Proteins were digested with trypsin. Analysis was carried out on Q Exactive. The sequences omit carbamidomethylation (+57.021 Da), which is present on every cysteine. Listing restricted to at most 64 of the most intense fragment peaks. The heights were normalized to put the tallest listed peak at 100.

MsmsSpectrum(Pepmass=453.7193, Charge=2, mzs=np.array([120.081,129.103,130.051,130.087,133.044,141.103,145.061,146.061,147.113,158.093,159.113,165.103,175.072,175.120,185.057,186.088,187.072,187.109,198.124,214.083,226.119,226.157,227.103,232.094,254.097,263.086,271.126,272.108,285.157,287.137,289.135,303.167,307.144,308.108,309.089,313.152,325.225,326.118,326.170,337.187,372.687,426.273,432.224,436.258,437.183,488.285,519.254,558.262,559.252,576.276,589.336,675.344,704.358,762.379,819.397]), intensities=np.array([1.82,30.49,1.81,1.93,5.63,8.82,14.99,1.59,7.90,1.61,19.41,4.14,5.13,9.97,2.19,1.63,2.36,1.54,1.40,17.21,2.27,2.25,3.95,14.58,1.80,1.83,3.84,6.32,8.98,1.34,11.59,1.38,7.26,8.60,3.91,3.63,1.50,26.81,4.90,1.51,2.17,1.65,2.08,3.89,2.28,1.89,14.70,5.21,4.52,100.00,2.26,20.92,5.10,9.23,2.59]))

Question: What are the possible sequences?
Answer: SGSVGSQER [secure, 99%]

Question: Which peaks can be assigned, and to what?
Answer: 145.061 (b(2)); 158.093 (y(1)-NH3); 159.113 (int SV-CO); 175.120 (y(1)); 187.109 (int SV); 214.083 (b(3)-H2O); 232.094 (b(3)); 287.137 (y(2)-NH3); 313.152 (b(4)-H2O); 372.687 (y(7)-H2O++); 432.224 (y(3)); 519.254 (y(4)); 558.262 (y(5)-H2O); 559.252 (y(5)-NH3); 576.276 (y(5)); 675.344 (y(6)); 762.379 (y(7)); 819.397 (y(8))

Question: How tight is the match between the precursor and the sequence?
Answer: Taking 453.7174 as the calculated m/z, the error equals +4.2 ppm.